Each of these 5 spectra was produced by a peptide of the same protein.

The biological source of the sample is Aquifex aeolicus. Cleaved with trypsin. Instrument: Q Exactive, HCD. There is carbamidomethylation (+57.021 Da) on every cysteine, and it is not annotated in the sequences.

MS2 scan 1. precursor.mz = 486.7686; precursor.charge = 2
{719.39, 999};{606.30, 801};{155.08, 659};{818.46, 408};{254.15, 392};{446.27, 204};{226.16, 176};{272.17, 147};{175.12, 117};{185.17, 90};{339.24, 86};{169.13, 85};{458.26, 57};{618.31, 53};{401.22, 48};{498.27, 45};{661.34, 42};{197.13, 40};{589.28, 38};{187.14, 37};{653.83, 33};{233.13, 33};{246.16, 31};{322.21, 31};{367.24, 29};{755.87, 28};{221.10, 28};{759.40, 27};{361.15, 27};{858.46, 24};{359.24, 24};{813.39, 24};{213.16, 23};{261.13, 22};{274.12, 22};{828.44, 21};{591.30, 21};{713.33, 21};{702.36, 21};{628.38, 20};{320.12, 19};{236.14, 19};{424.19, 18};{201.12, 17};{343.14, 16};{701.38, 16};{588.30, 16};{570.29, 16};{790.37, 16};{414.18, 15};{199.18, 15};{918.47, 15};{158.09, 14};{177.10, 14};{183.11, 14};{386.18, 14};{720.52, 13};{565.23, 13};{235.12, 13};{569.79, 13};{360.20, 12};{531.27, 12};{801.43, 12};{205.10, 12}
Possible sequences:
- GPVICSLAR | 99%
Fragment assignments:
155.08,b2
158.09,y1-NH3
169.13,int. PV-CO
175.12,y1
183.11,int. SL-H2O
185.17,int. VI-CO
197.13,int. PV
201.12,int. SL
213.16,int. VI
226.16,a3
236.14,b3-H2O
246.16,y2
254.15,b3
274.12,int. IC
339.24,a4
343.14,int. ICS-H2O
359.24,y3
360.20,y6^2
361.15,int. ICS
367.24,b4
401.22,y7-NH3^2
446.27,y4
458.26,y8^2
588.30,y5-H2O
589.28,y5-NH3
606.30,y5
701.38,y6-H2O
702.36,y6-NH3
719.39,y6
801.43,y7-NH3
818.46,y7

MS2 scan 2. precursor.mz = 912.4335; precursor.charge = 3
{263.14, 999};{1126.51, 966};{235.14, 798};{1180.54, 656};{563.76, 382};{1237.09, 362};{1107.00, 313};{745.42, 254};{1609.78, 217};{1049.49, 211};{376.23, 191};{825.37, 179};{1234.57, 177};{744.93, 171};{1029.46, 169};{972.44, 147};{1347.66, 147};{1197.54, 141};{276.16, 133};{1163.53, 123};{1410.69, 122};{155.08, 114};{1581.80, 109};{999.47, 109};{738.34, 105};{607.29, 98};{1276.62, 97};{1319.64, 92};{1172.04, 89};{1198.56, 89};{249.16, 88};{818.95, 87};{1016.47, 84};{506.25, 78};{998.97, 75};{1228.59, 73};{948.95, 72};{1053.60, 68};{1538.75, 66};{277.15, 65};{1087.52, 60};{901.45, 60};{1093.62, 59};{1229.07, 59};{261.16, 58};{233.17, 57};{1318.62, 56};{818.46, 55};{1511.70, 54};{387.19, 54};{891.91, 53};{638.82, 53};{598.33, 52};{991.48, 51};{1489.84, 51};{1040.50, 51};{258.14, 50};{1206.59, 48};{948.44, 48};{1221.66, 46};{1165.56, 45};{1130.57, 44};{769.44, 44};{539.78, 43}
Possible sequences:
- VYIFDTTLRDGEQAPGFSMTTEEK | 99%
Fragment assignments:
155.08,int. PG
233.17,int. IF-CO
235.14,a2
249.16,int. YI-CO
258.14,y2-H2O
261.16,int. IF
263.14,b2
276.16,y2
277.15,int. YI
376.23,b3
387.19,y3-H2O
506.25,y4
563.76,y10^2
607.29,y5
738.34,y6
825.37,y7
891.91,y16^2
948.44,y17^2
948.95,y17^2 M+1
972.44,y8
998.97,y18^2
999.47,y18^2 M+1
1029.46,y9
1040.50,y19-H2O^2
1049.49,y19^2
1107.00,y20^2
1126.51,y10
1172.04,y21-NH3^2
1180.54,y21^2
1197.54,y11
1237.09,y22^2
1318.62,y23^2
1410.69,b12
1538.75,b13
1581.80,a14
1609.78,b14

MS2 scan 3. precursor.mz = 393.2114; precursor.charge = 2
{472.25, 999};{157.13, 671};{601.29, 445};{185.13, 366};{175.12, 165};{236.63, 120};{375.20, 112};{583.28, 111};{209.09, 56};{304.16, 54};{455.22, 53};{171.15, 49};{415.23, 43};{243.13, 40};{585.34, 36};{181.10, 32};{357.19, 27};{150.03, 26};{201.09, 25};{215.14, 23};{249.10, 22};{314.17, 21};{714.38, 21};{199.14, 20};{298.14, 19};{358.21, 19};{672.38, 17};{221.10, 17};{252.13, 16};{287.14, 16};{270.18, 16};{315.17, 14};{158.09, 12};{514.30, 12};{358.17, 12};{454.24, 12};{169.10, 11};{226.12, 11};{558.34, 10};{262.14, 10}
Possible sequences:
- ALEPAER | 99%
Fragment assignments:
157.13,a2
158.09,y1-NH3
169.10,int. PA
175.12,y1
185.13,b2
201.09,int. AE
215.14,int. LE-CO
236.63,y4^2
243.13,int. LE
287.14,y2-NH3
298.14,int. EPA
304.16,y2
314.17,b3
357.19,y3-H2O
358.17,y3-NH3
375.20,y3
454.24,y4-H2O
455.22,y4-NH3
472.25,y4
583.28,y5-H2O
601.29,y5
714.38,y6

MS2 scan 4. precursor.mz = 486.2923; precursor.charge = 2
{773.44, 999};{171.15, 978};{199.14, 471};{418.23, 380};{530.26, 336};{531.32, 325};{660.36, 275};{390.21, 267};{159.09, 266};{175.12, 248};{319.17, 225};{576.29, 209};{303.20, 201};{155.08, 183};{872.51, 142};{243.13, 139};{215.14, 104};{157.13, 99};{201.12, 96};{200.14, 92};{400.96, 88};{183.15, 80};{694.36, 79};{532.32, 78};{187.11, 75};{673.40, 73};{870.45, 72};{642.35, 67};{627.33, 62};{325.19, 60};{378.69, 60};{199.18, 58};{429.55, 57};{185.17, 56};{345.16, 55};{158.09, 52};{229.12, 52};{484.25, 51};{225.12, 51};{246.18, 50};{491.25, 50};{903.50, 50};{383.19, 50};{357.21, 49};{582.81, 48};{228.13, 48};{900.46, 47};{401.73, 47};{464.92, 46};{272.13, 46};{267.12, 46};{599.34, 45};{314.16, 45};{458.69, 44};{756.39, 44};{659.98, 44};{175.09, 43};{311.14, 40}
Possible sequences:
- VVLELDGVK | 99%
Fragment assignments:
171.15,a2
199.14,b2
201.12,int. LD-CO
215.14,int. LE-CO
225.12,int. LE-H2O
229.12,int. LD
243.13,int. LE
246.18,y2
272.13,int. DGV
303.20,y3
418.23,y4
642.35,y6-H2O
660.36,y6
773.44,y7
872.51,y8

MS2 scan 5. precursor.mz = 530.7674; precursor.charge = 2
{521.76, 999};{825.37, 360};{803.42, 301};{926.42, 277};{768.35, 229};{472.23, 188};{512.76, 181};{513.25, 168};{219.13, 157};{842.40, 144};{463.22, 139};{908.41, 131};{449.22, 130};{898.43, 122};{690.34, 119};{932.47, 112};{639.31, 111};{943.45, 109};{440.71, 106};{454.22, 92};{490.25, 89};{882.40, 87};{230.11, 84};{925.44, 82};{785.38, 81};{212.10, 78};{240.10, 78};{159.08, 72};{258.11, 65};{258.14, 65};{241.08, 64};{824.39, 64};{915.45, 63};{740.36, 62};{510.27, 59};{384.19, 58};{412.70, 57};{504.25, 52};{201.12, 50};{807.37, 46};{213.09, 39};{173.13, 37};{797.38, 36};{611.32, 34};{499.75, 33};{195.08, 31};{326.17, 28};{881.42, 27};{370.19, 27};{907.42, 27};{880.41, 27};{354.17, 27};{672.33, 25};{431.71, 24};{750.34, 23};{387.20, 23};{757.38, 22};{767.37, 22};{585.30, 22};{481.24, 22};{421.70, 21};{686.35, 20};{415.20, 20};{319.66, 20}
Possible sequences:
- QEIREEGTV | 99%
Fragment assignments:
159.08,int. GT
201.12,y2-H2O
219.13,y2
230.11,a2
240.10,b2-H2O
241.08,b2-NH3
258.11,b2
258.14,y3-H2O
319.66,b5-H2O^2
354.17,b3-NH3
384.19,b6-H2O^2
412.70,b7-H2O^2
415.20,int. REE
421.70,b7^2
463.22,b8-H2O^2
472.23,b8^2
510.27,b4-NH3
521.76,parent-H2O^2
639.31,b5-NH3
672.33,y6-H2O
690.34,y6
757.38,a6
767.37,b6-H2O
768.35,b6-NH3
785.38,b6
803.42,y7
824.39,b7-H2O
825.37,b7-NH3
842.40,b7
915.45,a8
925.44,b8-H2O
926.42,b8-NH3
932.47,y8
943.45,b8

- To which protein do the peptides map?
  2-isopropylmalate synthase (leuA, O67862).

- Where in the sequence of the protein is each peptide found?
  VYIFDTTLRDGEQAPGFSMTTEEK (5-28), GPVICSLAR (67-75), ALEPAER (87-93), VVLELDGVK (468-476), QEIREEGTV (512-520).

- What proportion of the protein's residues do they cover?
  Coverage = 58/520 residues = 11%.